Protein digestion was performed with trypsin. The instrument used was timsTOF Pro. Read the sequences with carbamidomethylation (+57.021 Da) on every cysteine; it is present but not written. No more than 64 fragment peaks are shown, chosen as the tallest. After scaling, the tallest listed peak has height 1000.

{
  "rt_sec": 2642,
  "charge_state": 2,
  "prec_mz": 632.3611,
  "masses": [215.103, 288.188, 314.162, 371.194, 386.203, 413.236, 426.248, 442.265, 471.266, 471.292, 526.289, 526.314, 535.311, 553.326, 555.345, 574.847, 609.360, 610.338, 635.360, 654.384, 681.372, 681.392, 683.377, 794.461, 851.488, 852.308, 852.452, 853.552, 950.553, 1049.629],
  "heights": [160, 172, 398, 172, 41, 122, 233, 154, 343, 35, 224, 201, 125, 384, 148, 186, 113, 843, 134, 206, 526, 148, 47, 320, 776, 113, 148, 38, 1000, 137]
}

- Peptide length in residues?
  Peptide length = 12 residues.

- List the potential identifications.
  DVVVGIAGQHIR
Confidence in the match: confident, 99%

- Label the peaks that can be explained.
  b2+ 215.103 | b4+ 413.236 | y8++ 426.248 | y4-H2O+ 535.311 | y4+ 553.326 | y11++ 574.847 | y5+ 610.338 | b7+ 654.384 | y6+ 681.372 | y7+ 794.461 | y8+ 851.488 | y9+ 950.553 | y10+ 1049.629

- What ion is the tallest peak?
  That peak, m/z 950.553, is y9+: the last 9 residues (VGIAGQHIR), charge 1+.

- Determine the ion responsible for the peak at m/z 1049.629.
  m/z: 1049.629 | Ion: y10+ | Description: the last 10 residues (VVGIAGQHIR), charge 1+

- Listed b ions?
  b2, b4 and b7.